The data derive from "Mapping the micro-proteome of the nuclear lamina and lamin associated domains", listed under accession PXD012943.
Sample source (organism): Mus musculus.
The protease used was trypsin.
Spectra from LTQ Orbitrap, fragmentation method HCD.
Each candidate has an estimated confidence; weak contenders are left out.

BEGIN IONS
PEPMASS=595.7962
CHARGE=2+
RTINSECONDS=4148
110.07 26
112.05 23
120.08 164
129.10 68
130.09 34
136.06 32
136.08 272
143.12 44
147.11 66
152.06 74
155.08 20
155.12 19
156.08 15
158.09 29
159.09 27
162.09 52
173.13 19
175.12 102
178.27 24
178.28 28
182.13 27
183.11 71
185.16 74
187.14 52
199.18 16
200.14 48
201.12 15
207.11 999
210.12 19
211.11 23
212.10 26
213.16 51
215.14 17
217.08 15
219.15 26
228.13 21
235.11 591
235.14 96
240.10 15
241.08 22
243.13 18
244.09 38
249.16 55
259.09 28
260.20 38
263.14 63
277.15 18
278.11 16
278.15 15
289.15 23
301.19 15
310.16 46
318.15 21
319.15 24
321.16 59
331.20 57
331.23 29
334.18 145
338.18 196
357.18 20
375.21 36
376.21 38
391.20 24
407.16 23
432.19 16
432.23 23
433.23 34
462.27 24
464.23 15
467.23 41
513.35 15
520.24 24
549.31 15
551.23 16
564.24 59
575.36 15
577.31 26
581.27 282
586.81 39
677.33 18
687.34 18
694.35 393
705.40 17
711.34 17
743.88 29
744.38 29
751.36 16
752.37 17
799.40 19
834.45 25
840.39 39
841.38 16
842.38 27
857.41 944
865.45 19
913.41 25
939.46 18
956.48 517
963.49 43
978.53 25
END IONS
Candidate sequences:
1) SFVYINEYR, 99%
Mods: none; Formula: C56H79N13O16; Backbone bonds with an ion: 7 of 8; Neutral mass: 1189.578 Da; Order not shown by the fragments: S1-F2
Labelled peaks: 175.12 [y1]; 338.18 [y2]; 467.23 [y3]; 581.27 [y4]; 694.35 [y5]; 857.41 [y6]; 956.48 [y7]; 235.11 [b2]; 334.18 [b3]; 158.09 [y1-NH3]; 321.16 [y2-NH3]; 564.24 [y4-NH3]; 677.33 [y5-NH3]; 840.39 [y6-NH3]; 939.46 [y7-NH3]; 207.11 [a2]; 235.14 [int. VY-CO]; 244.09 [int. NE]; 249.16 [int. YI-CO]; 263.14 [int. VY]; 277.15 [int. YI]; 391.20 [int. YIN]; 407.16 [int. NEY]; 520.24 [int. YINE]; 120.08 [imm F]; 136.08 [imm Y]
Apparently also in the isolation window: QVEEEIMALK (2+), giving 147.11 [y1]; 228.13 [b2]; 260.20 [y2]; 331.23 [y3]; 357.18 [b3]; 462.27 [y4]; 575.36 [y5]